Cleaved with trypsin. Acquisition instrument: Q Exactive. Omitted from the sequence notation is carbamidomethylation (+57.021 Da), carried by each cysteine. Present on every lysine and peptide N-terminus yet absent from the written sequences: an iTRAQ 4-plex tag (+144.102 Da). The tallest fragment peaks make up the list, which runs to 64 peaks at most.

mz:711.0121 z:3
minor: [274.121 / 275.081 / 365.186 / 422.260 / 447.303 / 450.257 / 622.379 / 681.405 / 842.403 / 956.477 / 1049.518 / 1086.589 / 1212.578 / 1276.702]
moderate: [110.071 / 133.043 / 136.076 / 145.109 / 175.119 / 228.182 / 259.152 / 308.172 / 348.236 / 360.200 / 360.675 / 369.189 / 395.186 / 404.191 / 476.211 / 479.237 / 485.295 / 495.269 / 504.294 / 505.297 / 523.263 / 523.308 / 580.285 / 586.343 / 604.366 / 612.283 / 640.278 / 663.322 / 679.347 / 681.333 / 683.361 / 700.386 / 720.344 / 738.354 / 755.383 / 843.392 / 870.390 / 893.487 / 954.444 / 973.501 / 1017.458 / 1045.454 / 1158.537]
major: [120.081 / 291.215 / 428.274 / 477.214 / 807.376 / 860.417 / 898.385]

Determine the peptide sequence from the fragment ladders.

Since the precursor at m/z 711.0121 has charge 3+, its neutral mass is 2130.014 Da.

y series, C-terminal residue first, counted from water plus a proton (19.018):
y1 291.215: +272.197 = K(+144.10)
y2 428.274: +137.059 = H
y3 485.295: +57.021 = G
y4 586.343: +101.048 = T
y5 700.386: +114.043 = N
y6 860.417: +160.031 = C(+57.02)
y7 973.501: +113.084 = L/I
y8 1086.589: +113.088 = L/I
How far from the last y ion to MH+? 1044.43 = a stretch that the mass alone does not identify

b ions in order from the N-terminus, measured from a proton (1.007):
b1 259.152: +258.145 = N with the terminal +144.10
b2 360.200: +101.048 = T
b3 523.263: +163.063 = Y
b4 580.285: +57.022 = G
b5 681.333: +101.048 = T
b6 738.354: +57.021 = G
b7 898.385: +160.031 = C(+57.02)
b8 1045.454: +147.069 = F
b9 1158.537: +113.083 = L/I

Match = NTYGTGCFLLCNTGHK, mass (calc.) = 2130.023 Da. Note that the steps do not separate L from I.

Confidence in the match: 99%
Fragment assignments:
291.215: y1
428.274: y2
485.295: y3
586.343: y4
700.386: y5
860.417: y6
973.501: y7
1086.589: y8
259.152: b1
360.200: b2
523.263: b3
580.285: b4
681.333: b5
738.354: b6
898.385: b7
1045.454: b8
1158.537: b9
683.361: y5-NH3
842.403: y6-H2O
843.392: y6-NH3
956.477: y7-NH3
663.322: b5-H2O
720.344: b6-H2O
495.269: a3
870.390: a7
1017.458: a8
274.121: int LC
275.081: int CN
110.071: imm. H
120.081: imm. F
133.043: imm. C(cam)
136.076: imm. Y
145.109: cleaved tag